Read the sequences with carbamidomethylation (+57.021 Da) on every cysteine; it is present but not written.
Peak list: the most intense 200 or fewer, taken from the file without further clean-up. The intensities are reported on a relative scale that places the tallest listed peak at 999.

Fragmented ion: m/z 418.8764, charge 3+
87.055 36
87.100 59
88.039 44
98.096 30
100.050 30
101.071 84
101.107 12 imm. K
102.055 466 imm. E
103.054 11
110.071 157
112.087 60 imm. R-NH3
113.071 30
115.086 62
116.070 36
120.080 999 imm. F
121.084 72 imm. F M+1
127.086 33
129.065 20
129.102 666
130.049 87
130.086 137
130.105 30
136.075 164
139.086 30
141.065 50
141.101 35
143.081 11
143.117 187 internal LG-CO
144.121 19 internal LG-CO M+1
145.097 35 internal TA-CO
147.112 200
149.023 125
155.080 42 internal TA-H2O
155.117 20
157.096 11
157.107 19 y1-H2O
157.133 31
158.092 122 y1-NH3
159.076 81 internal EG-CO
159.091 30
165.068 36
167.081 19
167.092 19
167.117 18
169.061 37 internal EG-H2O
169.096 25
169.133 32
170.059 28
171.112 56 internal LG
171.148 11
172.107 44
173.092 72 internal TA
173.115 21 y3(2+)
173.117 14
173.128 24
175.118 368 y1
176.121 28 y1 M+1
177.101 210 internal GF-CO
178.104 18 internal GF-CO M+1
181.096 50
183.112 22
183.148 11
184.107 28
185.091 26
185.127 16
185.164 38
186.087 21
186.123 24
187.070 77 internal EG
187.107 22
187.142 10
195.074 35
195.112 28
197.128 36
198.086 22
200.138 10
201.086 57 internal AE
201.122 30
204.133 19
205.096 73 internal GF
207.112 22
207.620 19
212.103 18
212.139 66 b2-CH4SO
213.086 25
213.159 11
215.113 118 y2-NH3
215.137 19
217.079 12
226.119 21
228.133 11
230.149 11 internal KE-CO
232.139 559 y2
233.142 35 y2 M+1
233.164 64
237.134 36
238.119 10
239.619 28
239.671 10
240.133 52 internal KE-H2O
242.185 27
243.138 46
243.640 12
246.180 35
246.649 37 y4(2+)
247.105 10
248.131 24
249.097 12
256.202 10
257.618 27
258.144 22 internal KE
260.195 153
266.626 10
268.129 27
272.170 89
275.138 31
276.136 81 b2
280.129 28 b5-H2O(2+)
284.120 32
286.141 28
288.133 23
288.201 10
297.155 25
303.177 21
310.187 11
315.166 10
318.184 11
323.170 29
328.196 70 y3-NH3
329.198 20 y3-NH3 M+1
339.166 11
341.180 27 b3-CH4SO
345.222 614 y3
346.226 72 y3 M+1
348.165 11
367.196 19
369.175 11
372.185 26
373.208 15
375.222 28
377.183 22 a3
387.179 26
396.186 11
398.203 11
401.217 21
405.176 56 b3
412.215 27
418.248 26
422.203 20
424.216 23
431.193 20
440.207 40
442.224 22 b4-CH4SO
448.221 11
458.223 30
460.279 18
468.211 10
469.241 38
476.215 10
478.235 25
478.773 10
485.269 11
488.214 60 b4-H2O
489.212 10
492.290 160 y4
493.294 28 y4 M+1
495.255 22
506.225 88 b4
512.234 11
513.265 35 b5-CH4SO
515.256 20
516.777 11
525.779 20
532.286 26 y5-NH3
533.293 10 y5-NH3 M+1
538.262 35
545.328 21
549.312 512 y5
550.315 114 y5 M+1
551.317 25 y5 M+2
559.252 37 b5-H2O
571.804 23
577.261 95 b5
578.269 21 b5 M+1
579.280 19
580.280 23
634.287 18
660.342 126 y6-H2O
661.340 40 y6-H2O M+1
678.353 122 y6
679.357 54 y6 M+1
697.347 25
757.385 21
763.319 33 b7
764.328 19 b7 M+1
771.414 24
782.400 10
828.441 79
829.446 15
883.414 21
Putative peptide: M(ox)KETAEGFLGR, secure, 98%
Chemical formula: C53H87N15O18S
Theoretical neutral mass: 1253.6074 Da
Precursor mass error: -0.0 ppm
Matched intensity: 57%
Bond coverage: 9 of 10
From protein: Heat shock protein 70 (PTTT1_LOCUS3339, A0A8J9X113)
Organism: Phaeodactylum tricornutum
Neutral mass: 1253.607 Da

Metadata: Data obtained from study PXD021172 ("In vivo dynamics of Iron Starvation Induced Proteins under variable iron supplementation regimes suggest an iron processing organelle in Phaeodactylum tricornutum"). Derived from Phaeodactylum tricornutum. Enzymatic digestion was performed using trypsin. Instrument = Q Exactive Plus.